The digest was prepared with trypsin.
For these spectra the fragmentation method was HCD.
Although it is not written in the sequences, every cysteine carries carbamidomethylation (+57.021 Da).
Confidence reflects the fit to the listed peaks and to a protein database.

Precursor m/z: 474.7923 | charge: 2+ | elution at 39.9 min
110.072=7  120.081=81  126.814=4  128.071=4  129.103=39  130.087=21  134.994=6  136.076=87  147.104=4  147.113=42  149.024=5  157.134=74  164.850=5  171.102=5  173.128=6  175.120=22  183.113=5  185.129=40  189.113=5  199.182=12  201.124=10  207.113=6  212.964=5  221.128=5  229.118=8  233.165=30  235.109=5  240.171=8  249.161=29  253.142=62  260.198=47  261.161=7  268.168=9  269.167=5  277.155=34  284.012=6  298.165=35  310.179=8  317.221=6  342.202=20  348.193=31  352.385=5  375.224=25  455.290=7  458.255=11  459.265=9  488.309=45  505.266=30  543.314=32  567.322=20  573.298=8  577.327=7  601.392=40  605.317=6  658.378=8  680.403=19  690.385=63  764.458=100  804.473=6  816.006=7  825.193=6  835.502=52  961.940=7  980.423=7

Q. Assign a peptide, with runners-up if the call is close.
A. LAYLIDIK
Confidence: 99%

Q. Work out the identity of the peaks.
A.
764.46 y6
136.08 imm. Y
157.13 a2
835.50 y7
260.20 y2
488.31 y4
147.11 y1
185.13 b2
601.39 y5
129.10 y1-H2O
277.16 YL internal
348.19 b3
505.27 YLID internal
249.16 YL-CO internal
375.22 y3
130.09 y1-NH3
342.20 LID internal
201.12 ID-CO internal
229.12 ID internal
455.29 LIDI internal
207.11 AY-CO internal
235.11 AY internal

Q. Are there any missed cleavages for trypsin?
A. No missed sites.

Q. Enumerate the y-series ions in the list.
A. y1, y2, y3, y4, y5, y6 and y7.

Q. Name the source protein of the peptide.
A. Intraflagellar transport protein 172 homolog (IFT172, Q9UG01), residues 459 to 466.